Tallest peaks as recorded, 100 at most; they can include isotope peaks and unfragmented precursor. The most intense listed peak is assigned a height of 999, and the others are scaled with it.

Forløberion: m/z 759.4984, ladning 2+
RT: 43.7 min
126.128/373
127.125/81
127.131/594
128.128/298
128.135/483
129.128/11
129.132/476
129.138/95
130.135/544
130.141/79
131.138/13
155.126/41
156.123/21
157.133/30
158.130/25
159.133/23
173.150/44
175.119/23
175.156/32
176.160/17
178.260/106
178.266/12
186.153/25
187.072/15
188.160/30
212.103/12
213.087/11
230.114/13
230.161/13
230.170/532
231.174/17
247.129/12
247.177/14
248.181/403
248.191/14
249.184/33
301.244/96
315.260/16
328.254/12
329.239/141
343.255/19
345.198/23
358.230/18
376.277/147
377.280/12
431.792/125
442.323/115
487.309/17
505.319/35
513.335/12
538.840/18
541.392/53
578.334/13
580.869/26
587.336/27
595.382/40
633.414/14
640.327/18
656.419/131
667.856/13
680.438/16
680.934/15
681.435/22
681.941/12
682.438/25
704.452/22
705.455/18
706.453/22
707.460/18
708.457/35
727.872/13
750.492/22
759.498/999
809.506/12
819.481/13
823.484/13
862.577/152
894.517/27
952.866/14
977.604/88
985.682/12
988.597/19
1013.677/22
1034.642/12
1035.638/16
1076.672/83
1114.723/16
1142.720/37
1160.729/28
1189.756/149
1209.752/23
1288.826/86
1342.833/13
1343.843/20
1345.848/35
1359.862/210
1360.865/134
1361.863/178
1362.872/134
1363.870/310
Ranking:
* (+229.16)-VLVDK(+229.16)EK(+229.16) [99%]
PTMs: a TMT 6/10/11-plex tag on the N-terminus, a TMT 6/10/11-plex tag on K5 and a TMT 6/10/11-plex tag on K7 | Molecular formula: C61[13C]12H127N12[15N]3O18 | Calculated mass: 1516.9797 Da | Bonds covered: 6 of 6 | Organism: Cricetulus griseus | Stretches of unproven order: none
Fragment ions:
reporter	126.128
reporter	127.125
reporter	127.131
reporter	128.128
reporter	128.135
reporter	129.128
reporter	129.132
reporter	129.138
reporter	130.135
reporter	130.141
reporter	131.138
cleaved tag	230.170
cleaved tag iso1	231.174
a1	301.244
b1	329.239
y1	376.277
y1 iso1	377.280
b2	442.323
y2-H2O	487.309
y2	505.319
y5++	538.840
b3	541.392
y6++	595.382
b4	656.419
precursor-H2O++	750.492
precursor++	759.498
y3	862.577
y4	977.604
a5	985.682
b5	1013.677
y5	1076.672
a6	1114.723
b6	1142.720
y6	1189.756

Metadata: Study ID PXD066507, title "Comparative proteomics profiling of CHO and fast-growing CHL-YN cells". The sample was obtained from Cricetulus griseus. The sample: tmt channels: CHO-K1-IgG cells, CHL-YN-IgG cells, lung tissue (triplicates); fraction: 24. Peptides were generated by digestion with trypsin. The instrument was Orbitrap Fusion Lumos, and the fragmentation method was HCD.